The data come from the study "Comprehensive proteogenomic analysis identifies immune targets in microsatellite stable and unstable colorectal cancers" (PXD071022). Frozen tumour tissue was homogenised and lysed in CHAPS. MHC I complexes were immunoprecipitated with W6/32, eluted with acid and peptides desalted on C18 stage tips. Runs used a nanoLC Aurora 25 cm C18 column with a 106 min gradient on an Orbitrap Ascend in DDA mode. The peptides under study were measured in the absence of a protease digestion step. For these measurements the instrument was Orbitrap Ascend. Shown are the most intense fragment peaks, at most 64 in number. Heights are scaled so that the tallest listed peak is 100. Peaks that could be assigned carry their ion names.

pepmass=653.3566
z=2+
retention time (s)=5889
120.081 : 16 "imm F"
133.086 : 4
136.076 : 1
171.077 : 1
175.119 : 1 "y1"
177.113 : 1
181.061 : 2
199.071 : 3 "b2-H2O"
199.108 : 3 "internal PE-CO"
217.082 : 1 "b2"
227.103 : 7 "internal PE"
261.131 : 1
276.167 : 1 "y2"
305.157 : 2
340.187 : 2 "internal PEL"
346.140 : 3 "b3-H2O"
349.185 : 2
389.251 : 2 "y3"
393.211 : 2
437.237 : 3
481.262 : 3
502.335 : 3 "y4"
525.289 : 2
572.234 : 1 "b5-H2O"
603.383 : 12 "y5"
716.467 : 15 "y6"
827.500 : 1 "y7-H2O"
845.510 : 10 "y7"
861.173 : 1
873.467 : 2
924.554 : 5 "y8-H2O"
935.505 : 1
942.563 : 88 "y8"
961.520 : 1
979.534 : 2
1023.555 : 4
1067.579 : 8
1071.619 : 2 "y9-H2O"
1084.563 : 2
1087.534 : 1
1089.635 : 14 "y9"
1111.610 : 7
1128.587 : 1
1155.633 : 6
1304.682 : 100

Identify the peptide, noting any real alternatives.
1) ESFPELTIITR (0.99)

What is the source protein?
Glutamine and serine-rich protein 1 (QSER1, Q2KHR3), residues 1610 to 1620.